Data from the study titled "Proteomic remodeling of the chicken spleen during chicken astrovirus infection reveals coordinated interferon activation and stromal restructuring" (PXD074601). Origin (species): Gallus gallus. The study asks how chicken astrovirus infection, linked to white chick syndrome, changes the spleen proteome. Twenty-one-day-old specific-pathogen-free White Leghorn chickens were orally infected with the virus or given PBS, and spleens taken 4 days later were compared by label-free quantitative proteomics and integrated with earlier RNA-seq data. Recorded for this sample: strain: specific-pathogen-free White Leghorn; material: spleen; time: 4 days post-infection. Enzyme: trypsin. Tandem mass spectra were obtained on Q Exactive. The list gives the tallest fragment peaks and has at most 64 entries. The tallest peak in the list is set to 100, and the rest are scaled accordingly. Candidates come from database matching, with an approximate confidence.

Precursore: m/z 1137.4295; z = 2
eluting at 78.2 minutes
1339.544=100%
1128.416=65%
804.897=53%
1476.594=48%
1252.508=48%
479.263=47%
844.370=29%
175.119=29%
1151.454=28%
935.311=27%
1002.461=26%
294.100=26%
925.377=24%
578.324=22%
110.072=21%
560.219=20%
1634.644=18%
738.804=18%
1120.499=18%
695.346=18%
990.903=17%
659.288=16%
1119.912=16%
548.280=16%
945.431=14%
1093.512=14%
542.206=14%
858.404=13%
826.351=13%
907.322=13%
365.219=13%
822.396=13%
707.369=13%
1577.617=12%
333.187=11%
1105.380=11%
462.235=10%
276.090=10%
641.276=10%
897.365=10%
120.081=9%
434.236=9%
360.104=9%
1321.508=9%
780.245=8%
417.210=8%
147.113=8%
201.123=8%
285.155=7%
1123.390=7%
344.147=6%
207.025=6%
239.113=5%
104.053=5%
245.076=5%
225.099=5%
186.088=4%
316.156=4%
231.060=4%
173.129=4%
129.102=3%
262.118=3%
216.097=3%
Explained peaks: {"104.053": "Imm-M", "110.072": "Imm-H", "120.081": "Imm-F", "175.119": "y1", "207.025": "b2", "216.097": "int(NT)", "225.099": "int(HS)", "239.113": "int(TH)", "262.118": "int(FN)", "316.156": "y3-NH3", "333.187": "y3", "417.210": "y4-NH3", "434.236": "y4", "548.280": "y5", "695.346": "y6", "738.804": "y13++", "780.245": "b9-H2O", "858.404": "y7", "907.322": "a10", "925.377": "y18++", "935.311": "b10", "945.431": "y8", "990.903": "y19++", "1002.461": "y9", "1105.380": "b12-H2O", "1123.390": "b12", "1128.416": "precursor-H2O++", "1151.454": "y10", "1252.508": "y11", "1321.508": "y12-H2O", "1339.544": "y12", "1476.594": "y13", "1577.617": "y14", "1634.644": "y15"}
Best match: C[Methylthio]GSMGGTGTHSTC[Methylthio]GSYFNTGTR
Confidence: 99%
Mods: methylthio (MMTS) blocking on C1 and methylthio (MMTS) blocking on C13
Error: +0.7 ppm
Explained intensity: 61%
Cleavages seen: 17 of 21
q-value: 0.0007
Neutral mass: 2272.844 Da
Peptide ends: one end was not made by the enzyme
Order not shown by the fragments: C1-G2, G5-T7, G20-T21